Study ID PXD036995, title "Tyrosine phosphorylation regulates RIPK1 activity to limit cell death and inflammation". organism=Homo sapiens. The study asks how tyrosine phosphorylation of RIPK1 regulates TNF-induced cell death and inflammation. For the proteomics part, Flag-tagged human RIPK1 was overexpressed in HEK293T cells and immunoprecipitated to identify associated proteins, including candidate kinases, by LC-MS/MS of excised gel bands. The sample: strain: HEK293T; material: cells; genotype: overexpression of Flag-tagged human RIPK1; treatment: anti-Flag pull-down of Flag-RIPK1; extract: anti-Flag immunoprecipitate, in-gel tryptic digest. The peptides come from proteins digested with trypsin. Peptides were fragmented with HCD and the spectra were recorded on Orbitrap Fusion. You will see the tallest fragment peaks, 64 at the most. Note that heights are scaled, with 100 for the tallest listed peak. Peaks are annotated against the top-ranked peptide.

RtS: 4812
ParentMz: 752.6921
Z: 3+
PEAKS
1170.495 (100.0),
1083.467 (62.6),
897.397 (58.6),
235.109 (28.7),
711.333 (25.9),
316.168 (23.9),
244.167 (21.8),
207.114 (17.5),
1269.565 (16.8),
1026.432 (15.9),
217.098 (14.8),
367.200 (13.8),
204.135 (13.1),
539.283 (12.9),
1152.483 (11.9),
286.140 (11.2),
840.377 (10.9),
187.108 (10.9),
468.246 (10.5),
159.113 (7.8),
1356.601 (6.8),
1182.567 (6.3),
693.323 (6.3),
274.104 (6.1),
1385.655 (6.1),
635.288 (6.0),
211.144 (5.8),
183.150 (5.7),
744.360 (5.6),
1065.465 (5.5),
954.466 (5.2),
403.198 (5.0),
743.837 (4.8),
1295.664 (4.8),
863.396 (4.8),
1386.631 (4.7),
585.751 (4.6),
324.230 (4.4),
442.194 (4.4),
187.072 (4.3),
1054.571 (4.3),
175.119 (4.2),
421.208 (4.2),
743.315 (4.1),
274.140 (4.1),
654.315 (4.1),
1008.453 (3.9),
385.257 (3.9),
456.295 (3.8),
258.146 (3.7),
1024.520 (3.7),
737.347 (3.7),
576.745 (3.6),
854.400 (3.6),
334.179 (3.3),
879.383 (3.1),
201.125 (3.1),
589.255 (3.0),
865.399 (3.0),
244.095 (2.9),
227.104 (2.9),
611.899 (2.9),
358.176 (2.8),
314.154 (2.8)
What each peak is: y2 = 244.17, y6 = 737.35, y7 = 865.40, y11 = 1385.66, y11^2 = 693.32, y12^2 = 743.84, b3 = 286.14, b8-NH3 = 854.40, a3 = 258.15
Hits:
1) DGLLENQTPEFFQDVC[Trioxidation]KPK (outside chance)
Neutral mass: 2255.054 Da